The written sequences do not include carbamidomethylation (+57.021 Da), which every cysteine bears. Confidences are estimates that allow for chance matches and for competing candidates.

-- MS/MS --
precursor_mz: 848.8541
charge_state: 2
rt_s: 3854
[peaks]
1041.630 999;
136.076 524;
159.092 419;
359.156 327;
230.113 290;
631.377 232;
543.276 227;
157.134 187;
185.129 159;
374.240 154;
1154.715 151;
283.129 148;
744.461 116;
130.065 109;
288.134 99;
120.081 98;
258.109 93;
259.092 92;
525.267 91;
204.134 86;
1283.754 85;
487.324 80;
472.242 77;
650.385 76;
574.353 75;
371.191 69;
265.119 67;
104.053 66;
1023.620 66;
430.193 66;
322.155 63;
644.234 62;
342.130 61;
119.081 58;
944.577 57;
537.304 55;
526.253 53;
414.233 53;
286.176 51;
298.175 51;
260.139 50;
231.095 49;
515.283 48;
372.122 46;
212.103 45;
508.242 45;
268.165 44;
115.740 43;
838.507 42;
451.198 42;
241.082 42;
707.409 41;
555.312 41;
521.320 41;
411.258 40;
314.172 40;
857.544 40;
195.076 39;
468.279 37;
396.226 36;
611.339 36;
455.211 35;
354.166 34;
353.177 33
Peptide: EEMSNANFGFTWYT (weak, 60%)
Observed mass: 1695.694 Da
Assignments:
imm M: 104.053
imm F: 120.081
imm Y: 136.076
imm W: 159.092
a2+: 231.095
b2-H2O+: 241.082
b2+: 259.092
y2-H2O+: 265.119
y2+: 283.129
b3-H2O+: 372.122
y3-H2O+: 451.198
b6-H2O+: 644.234
Likely interfering peptide: AITQELPSLLGSIGLGK (2+, m/z 849.00): b2+ 185.129, y2+ 204.134, b3+ 286.176, y4+ 374.240, b4+ 414.233, y5+ 487.324, b5+ 543.276, y6+ 574.353, y7+ 631.377, y8+ 744.461, y9+ 857.544, y10+ 944.577, y11+ 1041.630, y12+ 1154.715, y13+ 1283.754

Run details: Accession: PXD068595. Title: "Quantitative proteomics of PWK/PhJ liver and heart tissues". Material from Mus musculus was analysed. Conditions of this sample: strain: PWK/PhJ; material: heart. Digestion enzyme: trypsin. Acquisition: HCD on Orbitrap Exploris 480.